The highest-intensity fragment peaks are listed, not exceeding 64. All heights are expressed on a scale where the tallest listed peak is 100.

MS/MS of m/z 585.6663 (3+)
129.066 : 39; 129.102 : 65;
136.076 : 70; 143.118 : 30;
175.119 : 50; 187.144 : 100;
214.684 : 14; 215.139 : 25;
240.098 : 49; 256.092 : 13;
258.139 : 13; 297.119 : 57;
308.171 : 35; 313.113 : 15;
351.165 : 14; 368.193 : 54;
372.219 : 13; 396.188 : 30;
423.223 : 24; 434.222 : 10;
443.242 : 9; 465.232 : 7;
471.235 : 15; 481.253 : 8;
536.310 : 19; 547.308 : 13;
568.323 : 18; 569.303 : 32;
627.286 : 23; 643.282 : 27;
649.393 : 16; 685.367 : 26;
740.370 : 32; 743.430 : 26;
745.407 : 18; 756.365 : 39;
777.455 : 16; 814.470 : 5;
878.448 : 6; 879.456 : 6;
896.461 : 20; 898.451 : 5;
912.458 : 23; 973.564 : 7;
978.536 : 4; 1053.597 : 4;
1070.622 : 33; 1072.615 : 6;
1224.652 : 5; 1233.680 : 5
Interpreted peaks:
423.223  y3
536.310  y4
649.393  y5
777.455  y6
973.564  y8
1070.622  y9
1233.680  y10
215.139  b2
685.367  b6
879.456  b8
978.536  b9
129.102  y1-H2O
1053.597  y9-NH3
187.144  a2
308.171  internal VAH
471.235  internal VAHY
136.076  immonium Y
Match: TLVAHYPPVQILFEK
ID confidence: 99%
Lower-ranked matches: none
Monoisotopic mass: 1753.9767 Da
Matched intensity: 40%
Cleavages seen: 9 of 14
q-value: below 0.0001
Species: Mus musculus
Neutral mass: 1753.977 Da
Residues the ladder does not order: T1-L2, V3-H5, F13-K15

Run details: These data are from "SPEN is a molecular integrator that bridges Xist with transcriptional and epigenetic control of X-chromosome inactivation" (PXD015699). The material is from Mus musculus. Sample details: material: nuclear extract; extract: GFP-trap immunoprecipitate. The digesting enzyme was trypsin. Data were collected with HCD fragmentation on Q Exactive HF-X.